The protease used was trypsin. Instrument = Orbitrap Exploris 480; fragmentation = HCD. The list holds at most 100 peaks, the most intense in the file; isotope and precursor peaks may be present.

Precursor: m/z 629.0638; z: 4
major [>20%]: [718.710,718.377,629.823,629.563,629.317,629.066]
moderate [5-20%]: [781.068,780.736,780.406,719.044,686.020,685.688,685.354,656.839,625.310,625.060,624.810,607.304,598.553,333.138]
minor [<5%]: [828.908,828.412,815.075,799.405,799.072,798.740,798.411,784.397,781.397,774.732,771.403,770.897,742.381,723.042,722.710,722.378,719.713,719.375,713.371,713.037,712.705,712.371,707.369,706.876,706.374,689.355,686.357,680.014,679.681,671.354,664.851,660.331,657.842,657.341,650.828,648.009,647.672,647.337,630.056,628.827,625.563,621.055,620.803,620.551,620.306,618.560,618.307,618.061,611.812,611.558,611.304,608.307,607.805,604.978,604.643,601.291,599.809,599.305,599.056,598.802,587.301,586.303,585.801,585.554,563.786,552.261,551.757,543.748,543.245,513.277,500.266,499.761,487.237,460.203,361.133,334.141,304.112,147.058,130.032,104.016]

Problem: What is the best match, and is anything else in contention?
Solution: C[Propionamide]WVNKRDEVVSQQNSRPSGPR (85%); else other (15%)

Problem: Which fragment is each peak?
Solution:
147.058  a1+
333.138  a2+
334.141  a2+ isotope
361.133  b2+
460.203  b3+
487.237  b7++
499.761  y9++
500.266  y9++ isotope
513.277  y5+
543.245  b8-NH3++
543.748  b8-NH3++ isotope
551.757  b8++
552.261  b8++ isotope
563.786  y10++
585.554  y20++++
585.801  y20++++ isotope
601.291  b9++
604.643  y16+++
604.978  y16+++ isotope
607.304  y11++
607.805  y11++ isotope
608.307  y11++ 2nd isotope
624.810  parent-NH3++++
625.060  parent-NH3++++ isotope
625.310  parent-NH3++++ 2nd isotope
625.563  parent-NH3++++ 3rd isotope
629.066  parent++++
629.317  parent++++ isotope
629.563  parent++++ 2nd isotope
647.337  y17+++
647.672  y17+++ isotope
648.009  y17+++ 2nd isotope
650.828  b10++
656.839  y12++
657.341  y12++ isotope
657.842  y12++ 2nd isotope
685.354  y18+++
685.688  y18+++ isotope
686.020  y18+++ 2nd isotope
686.357  y18+++ 3rd isotope
706.374  y13++
706.876  y13++ isotope
718.377  y19+++
718.710  y19+++ isotope
719.044  y19+++ 2nd isotope
719.375  y19+++ 3rd isotope
770.897  y14++
771.403  y14++ isotope
780.406  y20+++
780.736  y20+++ isotope
781.068  y20+++ 2nd isotope
781.397  y20+++ 3rd isotope
828.412  y15++
828.908  y15++ isotope